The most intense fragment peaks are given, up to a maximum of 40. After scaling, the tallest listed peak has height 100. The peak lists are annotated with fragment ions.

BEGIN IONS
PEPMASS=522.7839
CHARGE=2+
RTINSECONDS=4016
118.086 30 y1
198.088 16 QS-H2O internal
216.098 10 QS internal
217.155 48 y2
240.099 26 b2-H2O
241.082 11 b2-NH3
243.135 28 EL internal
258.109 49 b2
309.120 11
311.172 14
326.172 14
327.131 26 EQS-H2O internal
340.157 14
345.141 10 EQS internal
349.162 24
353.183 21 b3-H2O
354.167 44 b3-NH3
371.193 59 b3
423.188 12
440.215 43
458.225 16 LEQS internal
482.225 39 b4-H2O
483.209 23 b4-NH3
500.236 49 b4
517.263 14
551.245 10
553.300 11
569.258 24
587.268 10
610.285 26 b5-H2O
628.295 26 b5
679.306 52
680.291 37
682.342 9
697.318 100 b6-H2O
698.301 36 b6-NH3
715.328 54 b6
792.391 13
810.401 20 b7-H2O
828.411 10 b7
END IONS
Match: QELEQSLVV
Confidence: very strong, 99%
Calculated mass: 1043.5499 Da
Precursor mass error: +3.2 ppm
Backbone bonds with an ion: 7 of 8
Source protein: SWI/SNF-related matrix-associated actin-dependent regulator of chromatin subfamily D member 3 (SMARCD3, Q6STE5)
Precursor neutral mass: 1043.553 Da
Stretches of unproven order: Q1-E2

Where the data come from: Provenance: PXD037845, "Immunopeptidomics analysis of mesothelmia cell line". The sample was prepared from Homo sapiens. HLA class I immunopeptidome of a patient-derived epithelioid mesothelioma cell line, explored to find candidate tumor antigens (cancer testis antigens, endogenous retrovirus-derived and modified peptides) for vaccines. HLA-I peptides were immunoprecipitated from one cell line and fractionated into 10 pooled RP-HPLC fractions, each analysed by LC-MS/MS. No digest: the peptides were measured without adding a protease. For these measurements the instrument was Orbitrap Fusion.